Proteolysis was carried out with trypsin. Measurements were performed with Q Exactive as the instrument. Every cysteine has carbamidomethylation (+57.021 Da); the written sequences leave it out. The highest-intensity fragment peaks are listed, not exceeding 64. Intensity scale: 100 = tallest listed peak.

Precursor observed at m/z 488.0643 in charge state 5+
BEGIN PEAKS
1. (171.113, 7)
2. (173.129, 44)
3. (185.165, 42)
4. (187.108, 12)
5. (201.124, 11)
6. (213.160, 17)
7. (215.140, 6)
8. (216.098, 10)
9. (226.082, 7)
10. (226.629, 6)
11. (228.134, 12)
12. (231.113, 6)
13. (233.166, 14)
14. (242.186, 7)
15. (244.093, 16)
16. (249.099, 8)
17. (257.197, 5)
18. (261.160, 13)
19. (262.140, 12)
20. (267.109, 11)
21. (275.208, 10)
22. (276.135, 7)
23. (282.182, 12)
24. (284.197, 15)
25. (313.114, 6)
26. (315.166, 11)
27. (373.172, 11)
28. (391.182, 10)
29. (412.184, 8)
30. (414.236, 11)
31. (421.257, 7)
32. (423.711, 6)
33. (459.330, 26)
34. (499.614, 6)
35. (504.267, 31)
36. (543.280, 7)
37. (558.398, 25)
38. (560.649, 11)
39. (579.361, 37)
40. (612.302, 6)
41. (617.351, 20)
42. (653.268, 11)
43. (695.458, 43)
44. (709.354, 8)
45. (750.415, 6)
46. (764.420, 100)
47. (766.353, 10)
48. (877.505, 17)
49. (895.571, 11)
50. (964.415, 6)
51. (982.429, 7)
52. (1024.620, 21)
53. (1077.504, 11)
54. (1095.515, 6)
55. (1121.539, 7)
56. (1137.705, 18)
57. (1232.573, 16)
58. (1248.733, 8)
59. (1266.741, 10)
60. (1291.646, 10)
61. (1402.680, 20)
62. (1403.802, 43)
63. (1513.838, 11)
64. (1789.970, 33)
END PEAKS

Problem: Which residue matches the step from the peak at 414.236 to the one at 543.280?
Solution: A difference of 129.044 is observed; it matches glutamate (E), residue mass 129.043.

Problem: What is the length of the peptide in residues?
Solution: 21 residues.

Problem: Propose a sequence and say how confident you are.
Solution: VSINESQFQHEIESLHVALKK
Estimated probability: 0.99

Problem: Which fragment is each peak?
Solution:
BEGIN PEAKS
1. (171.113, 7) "n/a"
2. (173.129, 44) "n/a"
3. (185.165, 42) "n/a"
4. (187.108, 12) "b2"
5. (201.124, 11) "n/a"
6. (213.160, 17) "n/a"
7. (215.140, 6) "n/a"
8. (216.098, 10) "n/a"
9. (226.082, 7) "n/a"
10. (226.629, 6) "n/a"
11. (228.134, 12) "n/a"
12. (231.113, 6) "n/a"
13. (233.166, 14) "n/a"
14. (242.186, 7) "n/a"
15. (244.093, 16) "n/a"
16. (249.099, 8) "n/a"
17. (257.197, 5) "y2-H2O"
18. (261.160, 13) "n/a"
19. (262.140, 12) "n/a"
20. (267.109, 11) "n/a"
21. (275.208, 10) "y2"
22. (276.135, 7) "n/a"
23. (282.182, 12) "b3-H2O"
24. (284.197, 15) "internal VAL"
25. (313.114, 6) "n/a"
26. (315.166, 11) "internal SIN"
27. (373.172, 11) "n/a"
28. (391.182, 10) "n/a"
29. (412.184, 8) "n/a"
30. (414.236, 11) "b4"
31. (421.257, 7) "internal LHVA"
32. (423.711, 6) "n/a"
33. (459.330, 26) "y4"
34. (499.614, 6) "n/a"
35. (504.267, 31) "n/a"
36. (543.280, 7) "b5"
37. (558.398, 25) "y5"
38. (560.649, 11) "n/a"
39. (579.361, 37) "n/a"
40. (612.302, 6) "b6-H2O"
41. (617.351, 20) "n/a"
42. (653.268, 11) "n/a"
43. (695.458, 43) "y6"
44. (709.354, 8) "n/a"
45. (750.415, 6) "n/a"
46. (764.420, 100) "n/a"
47. (766.353, 10) "n/a"
48. (877.505, 17) "n/a"
49. (895.571, 11) "y8"
50. (964.415, 6) "n/a"
51. (982.429, 7) "n/a"
52. (1024.620, 21) "y9"
53. (1077.504, 11) "n/a"
54. (1095.515, 6) "n/a"
55. (1121.539, 7) "n/a"
56. (1137.705, 18) "y10"
57. (1232.573, 16) "n/a"
58. (1248.733, 8) "y11-H2O"
59. (1266.741, 10) "y11"
60. (1291.646, 10) "n/a"
61. (1402.680, 20) "n/a"
62. (1403.802, 43) "y12"
63. (1513.838, 11) "n/a"
64. (1789.970, 33) "y15-NH3"
END PEAKS
Likely also present: VLFIIEDK [z=2] - b2 213.160, y2 262.140, y3 391.182, y4 504.267, y5 617.351, y6 764.420, y7 877.505